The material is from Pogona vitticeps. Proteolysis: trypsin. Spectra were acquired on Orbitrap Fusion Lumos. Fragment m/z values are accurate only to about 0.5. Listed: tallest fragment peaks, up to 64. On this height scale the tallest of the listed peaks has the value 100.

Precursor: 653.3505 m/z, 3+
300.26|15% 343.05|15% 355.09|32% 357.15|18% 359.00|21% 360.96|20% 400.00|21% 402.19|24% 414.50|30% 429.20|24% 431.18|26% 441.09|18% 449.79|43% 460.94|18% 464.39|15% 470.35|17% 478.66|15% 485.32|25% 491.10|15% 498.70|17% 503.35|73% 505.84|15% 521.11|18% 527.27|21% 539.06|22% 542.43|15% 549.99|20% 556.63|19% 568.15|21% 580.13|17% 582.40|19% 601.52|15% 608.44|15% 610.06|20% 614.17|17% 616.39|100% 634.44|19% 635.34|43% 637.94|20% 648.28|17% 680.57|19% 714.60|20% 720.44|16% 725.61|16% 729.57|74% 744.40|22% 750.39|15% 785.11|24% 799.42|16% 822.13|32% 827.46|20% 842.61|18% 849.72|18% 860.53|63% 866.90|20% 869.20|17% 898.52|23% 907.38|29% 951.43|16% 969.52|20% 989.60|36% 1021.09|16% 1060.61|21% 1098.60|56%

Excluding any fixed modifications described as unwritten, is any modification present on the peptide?
No, none.

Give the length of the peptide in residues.
The peptide has 18 residues.

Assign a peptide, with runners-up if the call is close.
NADKVGIEAAEMLLTNLR, 0.99

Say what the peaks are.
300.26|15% [unassigned] 343.05|15% [unassigned] 355.09|32% [unassigned] 357.15|18% [unassigned] 359.00|21% [unassigned] 360.96|20% [unassigned] 400.00|21% [unassigned] 402.19|24% [y3] 414.50|30% [b8++] 429.20|24% [b4] 431.18|26% [unassigned] 441.09|18% [unassigned] 449.79|43% [b9++] 460.94|18% [unassigned] 464.39|15% [unassigned] 470.35|17% [unassigned] 478.66|15% [unassigned] 485.32|25% [b10++ or y4-H2O] 491.10|15% [unassigned] 498.70|17% [unassigned] 503.35|73% [y4] 505.84|15% [unassigned] 521.11|18% [unassigned] 527.27|21% [unassigned] 539.06|22% [unassigned] 542.43|15% [unassigned] 549.99|20% [b11++] 556.63|19% [unassigned] 568.15|21% [unassigned] 580.13|17% [unassigned] 582.40|19% [unassigned] 601.52|15% [unassigned] 608.44|15% [unassigned] 610.06|20% [unassigned] 614.17|17% [unassigned] 616.39|100% [y5] 634.44|19% [unassigned] 635.34|43% [unassigned] 637.94|20% [unassigned] 648.28|17% [unassigned] 680.57|19% [unassigned] 714.60|20% [unassigned] 720.44|16% [unassigned] 725.61|16% [unassigned] 729.57|74% [y6] 744.40|22% [unassigned] 750.39|15% [unassigned] 785.11|24% [unassigned] 799.42|16% [a8] 822.13|32% [unassigned] 827.46|20% [b8] 842.61|18% [unassigned] 849.72|18% [unassigned] 860.53|63% [y7] 866.90|20% [unassigned] 869.20|17% [unassigned] 898.52|23% [b9] 907.38|29% [unassigned] 951.43|16% [unassigned] 969.52|20% [b10] 989.60|36% [y8] 1021.09|16% [unassigned] 1060.61|21% [y9] 1098.60|56% [b11]

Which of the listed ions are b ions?
b4, b8, b9, b10 and b11.

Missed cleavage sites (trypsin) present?
Uncut after K4; total 1.

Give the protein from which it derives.
RNA 3'-terminal phosphate cyclase (RTCA, A0A6J0T721), residues 350 to 367.

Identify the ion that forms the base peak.
m/z 616.39, ion y5, the last 5 residues (LTNLR), charge 1+.